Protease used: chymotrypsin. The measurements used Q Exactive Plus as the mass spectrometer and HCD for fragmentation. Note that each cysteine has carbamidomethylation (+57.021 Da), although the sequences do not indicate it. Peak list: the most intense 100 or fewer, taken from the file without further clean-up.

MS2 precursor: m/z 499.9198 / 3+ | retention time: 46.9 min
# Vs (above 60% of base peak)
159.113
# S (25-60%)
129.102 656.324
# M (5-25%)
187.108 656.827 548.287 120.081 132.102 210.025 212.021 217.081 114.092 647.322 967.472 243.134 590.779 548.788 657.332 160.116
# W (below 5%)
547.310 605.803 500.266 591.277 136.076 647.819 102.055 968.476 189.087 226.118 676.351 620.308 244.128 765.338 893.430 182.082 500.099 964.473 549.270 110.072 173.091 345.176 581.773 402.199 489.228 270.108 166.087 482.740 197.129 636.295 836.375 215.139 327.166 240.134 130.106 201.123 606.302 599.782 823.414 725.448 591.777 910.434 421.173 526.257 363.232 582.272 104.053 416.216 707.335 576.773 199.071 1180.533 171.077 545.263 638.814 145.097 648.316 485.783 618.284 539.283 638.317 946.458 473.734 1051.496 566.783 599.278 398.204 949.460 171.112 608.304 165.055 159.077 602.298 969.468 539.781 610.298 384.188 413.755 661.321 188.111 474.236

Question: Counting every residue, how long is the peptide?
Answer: It contains 14 residues.

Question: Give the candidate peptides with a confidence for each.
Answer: SVTDKGSFEKASEL
How sure: firm
Close rivals: -

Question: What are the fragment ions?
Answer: 159.11 is a2, 656.32 is y12^2+, 187.11 is b2, 656.83 is y12^2+ isotope, 548.29 is y10^2+, 120.08 is Imm-F, 132.10 is y1, 217.08 is internal-TD, 114.09 is y1-18, 647.32 is y12-18^2+, 967.47 is y9, 243.13 is y2-18, 548.79 is y10^2+ isotope, 657.33 is y12^2+ 2nd isotope, 160.12 is a2 isotope, 547.31 is y5, 605.80 is y11^2+, 647.82 is y12-18^2+ isotope, 102.06 is Imm-E, 968.48 is y9 isotope, 189.09 is internal-TD-28, 676.35 is y6, 244.13 is internal-DK, 893.43 is y8-17, 345.18 is internal-TDK, 402.20 is internal-TDKG, 327.17 is internal-TDK-18, 201.12 is internal-VT, 606.30 is y11^2+ isotope, 823.41 is y7, 421.17 is internal-GSFE, 416.22 is internal-EKAS, 199.07 is internal-TD-18, 648.32 is y12-18^2+ 2nd isotope, 539.28 is y10-18^2+, 566.78 is b11-18^2+, 949.46 is y9-18, 159.08 is internal-AS, 539.78 is y10-18^2+ isotope, 610.30 is b12-18^2+, 188.11 is b2 isotope

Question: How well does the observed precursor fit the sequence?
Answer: m/z (calc) = 499.9192; error = +1.1 ppm.

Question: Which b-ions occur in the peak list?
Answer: b2.

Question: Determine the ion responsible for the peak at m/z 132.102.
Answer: That peak, m/z 132.102, is y1: the last residue (L), charge 1+.

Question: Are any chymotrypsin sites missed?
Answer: Number missed: 1, directly after F8.